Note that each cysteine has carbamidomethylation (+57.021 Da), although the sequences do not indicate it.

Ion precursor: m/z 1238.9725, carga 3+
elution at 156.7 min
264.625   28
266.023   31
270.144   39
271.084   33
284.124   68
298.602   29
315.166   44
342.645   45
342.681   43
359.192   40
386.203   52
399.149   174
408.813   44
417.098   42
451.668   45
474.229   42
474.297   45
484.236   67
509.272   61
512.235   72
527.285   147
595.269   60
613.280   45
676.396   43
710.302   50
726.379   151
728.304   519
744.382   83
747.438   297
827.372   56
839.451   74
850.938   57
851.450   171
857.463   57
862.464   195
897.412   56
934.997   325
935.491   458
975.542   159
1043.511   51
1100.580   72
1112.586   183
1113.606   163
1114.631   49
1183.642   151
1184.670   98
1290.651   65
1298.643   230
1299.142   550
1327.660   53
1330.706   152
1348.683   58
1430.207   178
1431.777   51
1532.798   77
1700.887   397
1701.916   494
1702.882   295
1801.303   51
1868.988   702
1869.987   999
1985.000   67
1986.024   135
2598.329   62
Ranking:
- GSITSVQAIYVPADDLTDPAPATTFAHLDATTVLSR: 90%
Mods: none | Formula: C164H260N42O56 | Calculated mass: 3713.8788 Da | Mass error: +4.5 ppm | Bonds covered: 16 of 35 | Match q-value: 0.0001 | Neutral mass: 3713.896 Da | Residues whose order the peaks leave open: G1-T4, S5-A8, Y10-V11, P12-D18, P19-A20, P21-A22, V33-R36
Explained peaks:
- y4, 474.297
- y6, 676.396
- y7, 747.438
- y8, 862.464
- y9, 975.542
- y10, 1112.586
- y11, 1183.642
- y12, 1330.706
- y13, 1431.777
- y14, 1532.798
- y16, 1700.887
- y16(2+), 850.938
- y18, 1868.988
- y18(2+), 934.997
- y25(2+), 1298.643
- b4, 359.192
- b8, 744.382
- b9, 857.463
- b6-H2O, 527.285
- b8-H2O, 726.379
- b9-H2O, 839.451
- internal PAT, 270.144
- internal PAD, 284.124
- internal SVQ, 315.166
- internal SVQA, 386.203
- internal PADD, 399.149
- internal PADDL, 512.235
- internal PADDLT, 613.280
- y18(2+) isotope, 935.491
- y25(2+) isotope, 1299.142
- y18 isotope, 1869.987

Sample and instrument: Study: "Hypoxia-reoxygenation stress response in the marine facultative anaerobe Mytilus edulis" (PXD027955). organism=Mytilus edulis. The sample: material: digestive gland mitochondria; extract: phosphoprotein enrichment; treatment: normoxic control. Cleaved with trypsin. Spectra were acquired on Q Exactive.